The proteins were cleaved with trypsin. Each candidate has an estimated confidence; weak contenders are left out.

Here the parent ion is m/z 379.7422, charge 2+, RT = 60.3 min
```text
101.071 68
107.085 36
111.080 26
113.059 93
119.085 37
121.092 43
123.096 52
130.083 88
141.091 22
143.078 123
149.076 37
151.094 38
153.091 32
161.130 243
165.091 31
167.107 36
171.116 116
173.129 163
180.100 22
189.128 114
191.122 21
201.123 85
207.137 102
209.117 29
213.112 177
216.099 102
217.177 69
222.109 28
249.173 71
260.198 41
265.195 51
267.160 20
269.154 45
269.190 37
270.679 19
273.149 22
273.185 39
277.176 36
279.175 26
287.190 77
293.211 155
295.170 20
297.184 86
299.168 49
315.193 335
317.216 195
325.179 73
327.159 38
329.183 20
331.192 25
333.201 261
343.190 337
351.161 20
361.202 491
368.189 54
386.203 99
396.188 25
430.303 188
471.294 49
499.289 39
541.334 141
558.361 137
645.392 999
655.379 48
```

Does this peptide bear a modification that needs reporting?
No reportable modification.

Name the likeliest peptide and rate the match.
LSQLGIK, 95%

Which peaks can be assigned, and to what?
101.071 → imm. Q
173.129 → a2
201.123 → b2
260.198 → y2
317.216 → y3
329.183 → b3
386.203 → internal SQLG
430.303 → y4
471.294 → a5
499.289 → b5
541.334 → y5-NH3
558.361 → y5
645.392 → y6